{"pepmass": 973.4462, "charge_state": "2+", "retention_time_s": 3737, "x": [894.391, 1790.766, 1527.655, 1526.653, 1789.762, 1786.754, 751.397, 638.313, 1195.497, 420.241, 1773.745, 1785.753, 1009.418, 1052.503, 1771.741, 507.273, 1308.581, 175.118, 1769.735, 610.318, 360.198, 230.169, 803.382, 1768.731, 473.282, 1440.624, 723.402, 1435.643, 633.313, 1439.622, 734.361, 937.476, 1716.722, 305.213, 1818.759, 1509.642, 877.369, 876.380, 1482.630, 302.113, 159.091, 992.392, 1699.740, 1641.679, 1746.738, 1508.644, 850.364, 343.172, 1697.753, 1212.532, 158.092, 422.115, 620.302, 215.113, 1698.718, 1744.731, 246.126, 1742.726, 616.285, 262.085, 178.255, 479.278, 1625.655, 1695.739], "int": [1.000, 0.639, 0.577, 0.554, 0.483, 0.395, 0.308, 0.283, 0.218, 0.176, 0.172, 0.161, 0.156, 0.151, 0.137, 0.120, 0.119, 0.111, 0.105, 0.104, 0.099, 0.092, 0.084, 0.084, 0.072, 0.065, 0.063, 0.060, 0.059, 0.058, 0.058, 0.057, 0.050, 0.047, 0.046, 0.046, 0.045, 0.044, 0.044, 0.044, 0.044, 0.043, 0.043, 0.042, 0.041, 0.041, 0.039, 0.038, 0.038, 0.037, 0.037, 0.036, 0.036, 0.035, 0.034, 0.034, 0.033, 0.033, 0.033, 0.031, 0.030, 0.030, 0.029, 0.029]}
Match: (+304.21)-DSMIWDC(+57.02)TC(+57.02)IGAGR, 0.99
Elemental formula: C74[13C]7H129N21[15N]2O26S3
Calculated mass: 1944.8817 Da
Mass error: -2.0 ppm
Explained intensity: 63%
Protein's organism: Homo sapiens
Order not shown by the fragments: G11-G13
Annotated peaks:
- 158.092: y1-NH3+
- 159.091: W immonium
- 175.118: y1+
- 215.113: y2-NH3+
- 262.085: C(+57.02)T internal
- 302.113: WD internal
- 305.213: cleaved tag
- 343.172: y4-NH3+
- 360.198: y4+
- 420.241: b1+
- 422.115: C(+57.02)TC(+57.02) internal
- 473.282: y5+
- 479.278: a2+
- 507.273: b2+
- 610.318: a3+
- 616.285: y6-NH3+
- 620.302: b3-H2O+
- 633.313: y6+
- 638.313: b3+
- 723.402: a4+
- 734.361: y7+
- 751.397: b4+
- 876.380: y8-H2O+
- 877.369: y8-NH3+
- 894.391: y8+
- 937.476: b5+
- 992.392: y9-NH3+
- 1009.418: y9+
- 1052.503: b6+
- 1195.497: y10+
- 1212.532: b7+
- 1308.581: y11+
- 1439.622: y12+
- 1440.624: y12+ isotope
- 1508.644: y13-H2O+
- 1509.642: y13-H2O+ isotope
- 1526.653: y13+
- 1527.655: y13+ isotope

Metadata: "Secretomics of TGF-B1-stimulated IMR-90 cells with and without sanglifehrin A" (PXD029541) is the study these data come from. Taxonomy: Homo sapiens. The study asks whether the natural product sanglifehrin A, which targets the collagen chaperone cyclophilin B, reduces collagen secretion by activated myofibroblasts. The secreted proteins of TGF-beta1-stimulated IMR-90 lung fibroblasts, with and without sanglifehrin A, were profiled by TMT-labelled quantitative proteomics. Each run holds a fraction of one multiplexed pool. Sample conditions: strain: IMR-90; material: lung fibroblast culture supernatant (secretome); method: TMT multiplexed, Orbitrap Fusion Lumos; extract: tryptic peptides. Enzymatic digestion was performed using trypsin.